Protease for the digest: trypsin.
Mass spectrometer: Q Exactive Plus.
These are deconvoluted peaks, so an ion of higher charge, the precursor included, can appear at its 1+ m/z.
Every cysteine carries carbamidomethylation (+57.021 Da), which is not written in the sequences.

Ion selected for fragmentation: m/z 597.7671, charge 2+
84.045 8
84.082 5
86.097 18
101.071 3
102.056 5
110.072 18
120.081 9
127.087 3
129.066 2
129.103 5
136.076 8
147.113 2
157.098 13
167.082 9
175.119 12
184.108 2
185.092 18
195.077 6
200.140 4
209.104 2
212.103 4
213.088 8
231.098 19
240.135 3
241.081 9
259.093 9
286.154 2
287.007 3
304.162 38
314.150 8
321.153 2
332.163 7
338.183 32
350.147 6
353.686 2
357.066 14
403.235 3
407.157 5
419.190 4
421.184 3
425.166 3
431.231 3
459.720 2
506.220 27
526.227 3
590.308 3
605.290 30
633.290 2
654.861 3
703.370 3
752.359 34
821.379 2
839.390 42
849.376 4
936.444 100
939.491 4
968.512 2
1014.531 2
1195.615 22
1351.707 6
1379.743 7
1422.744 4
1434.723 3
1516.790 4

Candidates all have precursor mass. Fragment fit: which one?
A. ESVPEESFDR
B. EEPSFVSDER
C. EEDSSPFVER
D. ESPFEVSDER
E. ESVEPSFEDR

B (EEPSFVSDER).

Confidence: very high
Assigned peaks: 175.119 y1 | 304.162 y2 | 419.190 y3 | 506.220 y4 | 605.290 y5 | 752.359 y6 | 839.390 y7 | 936.444 y8 | 259.093 b2 | 286.154 y2-H2O | 821.379 y7-H2O | 459.720 y8-H2O^2+ | 241.081 b2-H2O | 425.166 b4-H2O | 102.056 a1 | 231.098 a2 | 157.098 int PS-CO | 167.082 int PS-H2O | 185.092 int PS | 314.150 int PSF-H2O | 332.163 int PSF | 431.231 int PSFV | 633.290 int PSFVSD | 84.045 Imm-E-H2O | 120.081 Imm-F